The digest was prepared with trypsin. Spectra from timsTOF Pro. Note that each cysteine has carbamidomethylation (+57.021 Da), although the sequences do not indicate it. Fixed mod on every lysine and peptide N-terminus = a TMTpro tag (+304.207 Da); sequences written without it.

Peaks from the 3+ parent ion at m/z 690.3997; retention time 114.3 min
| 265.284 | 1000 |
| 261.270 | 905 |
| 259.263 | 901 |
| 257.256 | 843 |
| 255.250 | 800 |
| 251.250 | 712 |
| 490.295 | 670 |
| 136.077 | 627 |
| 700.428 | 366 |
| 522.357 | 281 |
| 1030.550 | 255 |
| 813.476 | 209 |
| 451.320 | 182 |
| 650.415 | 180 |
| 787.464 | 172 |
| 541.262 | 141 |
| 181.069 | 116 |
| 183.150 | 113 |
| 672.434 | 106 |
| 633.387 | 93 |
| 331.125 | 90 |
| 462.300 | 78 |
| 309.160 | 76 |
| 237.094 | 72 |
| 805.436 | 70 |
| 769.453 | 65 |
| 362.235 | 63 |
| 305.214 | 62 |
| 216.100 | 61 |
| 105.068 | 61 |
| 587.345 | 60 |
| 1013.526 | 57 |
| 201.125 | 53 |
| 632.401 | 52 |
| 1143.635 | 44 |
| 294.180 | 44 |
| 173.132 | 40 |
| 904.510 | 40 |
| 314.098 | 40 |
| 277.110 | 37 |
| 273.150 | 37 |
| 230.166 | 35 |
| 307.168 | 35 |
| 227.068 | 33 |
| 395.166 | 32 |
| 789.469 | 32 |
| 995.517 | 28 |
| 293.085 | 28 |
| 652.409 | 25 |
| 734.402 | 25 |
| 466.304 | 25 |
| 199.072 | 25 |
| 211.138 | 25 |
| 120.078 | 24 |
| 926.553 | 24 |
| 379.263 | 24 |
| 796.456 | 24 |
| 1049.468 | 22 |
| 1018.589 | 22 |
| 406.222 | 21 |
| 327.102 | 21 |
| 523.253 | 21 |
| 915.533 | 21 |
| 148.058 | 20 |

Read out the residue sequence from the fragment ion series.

Precursor m/z = 690.3997, charge = 3+, neutral mass = 2068.177 Da.

The y series is read from the C-terminus and starts from water plus a proton (19.018):
y1 451.320: +432.302 = K(+304.21)
y2 522.357: +71.037 = A
y3 650.415: +128.058 = Q
y4 813.476: +163.061 = Y
y5 926.553: +113.077 = L/I
What remains between the final y ion and the whole peptide (MH+)? 1142.63 = a gap that this step does not resolve

Reading from the N-terminal end, the b series starts at a proton (1.007):
b1 362.235: +361.228 = G with the terminal +304.21
b2 490.295: +128.060 = Q
b3 587.345: +97.050 = P
b4 700.428: +113.083 = L/I
b5 787.464: +87.036 = S
b6 915.533: +128.069 = Q
b7 1030.550: +115.017 = D
b8 1143.635: +113.085 = L/I

The match is GQPLSQDLLYQAK (calculated mass 2068.181 Da). The masses do not tell L from I, so that choice is not read from the ladders.

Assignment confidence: high
Explained peaks: 490.295: b2, 136.077: imm Y, 700.428: b4, 522.357: y2, 1030.550: b7, 813.476: y4, 451.320: y1, 650.415: y3, 787.464: b5, 541.262: internal PLSQD, 672.434: a4, 633.387: y3-NH3, 331.125: internal SQD, 462.300: a2, 769.453: b5-H2O, 362.235: b1, 305.214: cleaved tag, 587.345: b3, 1013.526: b7-NH3, 632.401: y3-H2O, 1143.635: b8, 926.553: y5, 796.456: y4-NH3, 915.533: b6